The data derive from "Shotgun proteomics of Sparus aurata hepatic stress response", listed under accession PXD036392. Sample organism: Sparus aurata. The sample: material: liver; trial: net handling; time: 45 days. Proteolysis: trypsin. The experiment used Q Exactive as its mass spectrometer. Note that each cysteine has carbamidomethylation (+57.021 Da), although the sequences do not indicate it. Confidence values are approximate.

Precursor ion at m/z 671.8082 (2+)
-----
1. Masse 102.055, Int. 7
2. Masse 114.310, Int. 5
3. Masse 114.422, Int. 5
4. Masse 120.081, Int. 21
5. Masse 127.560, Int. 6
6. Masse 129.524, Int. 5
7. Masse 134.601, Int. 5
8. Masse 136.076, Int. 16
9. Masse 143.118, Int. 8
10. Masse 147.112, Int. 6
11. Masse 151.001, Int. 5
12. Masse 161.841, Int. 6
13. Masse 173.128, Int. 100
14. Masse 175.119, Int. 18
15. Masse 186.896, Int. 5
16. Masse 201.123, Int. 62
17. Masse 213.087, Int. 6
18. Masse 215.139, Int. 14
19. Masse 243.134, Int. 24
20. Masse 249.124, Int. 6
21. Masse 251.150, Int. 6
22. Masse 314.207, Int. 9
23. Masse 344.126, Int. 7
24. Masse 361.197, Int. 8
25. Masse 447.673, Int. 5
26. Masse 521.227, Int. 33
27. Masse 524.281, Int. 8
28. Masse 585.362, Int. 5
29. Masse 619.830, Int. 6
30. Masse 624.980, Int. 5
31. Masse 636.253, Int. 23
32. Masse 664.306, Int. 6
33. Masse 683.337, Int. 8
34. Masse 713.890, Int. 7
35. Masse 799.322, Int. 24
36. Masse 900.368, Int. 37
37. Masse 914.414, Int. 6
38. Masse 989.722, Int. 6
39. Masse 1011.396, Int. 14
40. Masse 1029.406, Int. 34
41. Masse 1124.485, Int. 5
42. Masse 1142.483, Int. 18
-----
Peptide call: SLLETYDCWR, 99%
Modifications: only the fixed ones
Mass error: -0.4 ppm
Matched intensity: 73%
Bond coverage: 8 of 9
Protein: Dihydropyrimidinase (DPYS, A0A671VKB0)
Location: 171-180
Observed mass: 1341.602 Da
Explained peaks:
102.055 imm E
136.076 imm Y
173.128 a2
175.119 y1
201.123 b2
215.139 int LE-CO
243.134 int LE
314.207 b3
361.197 y2
521.227 y3
636.253 y4
799.322 y5
900.368 y6
1011.396 y7-H2O
1029.406 y7
1124.485 y8-H2O
1142.483 y8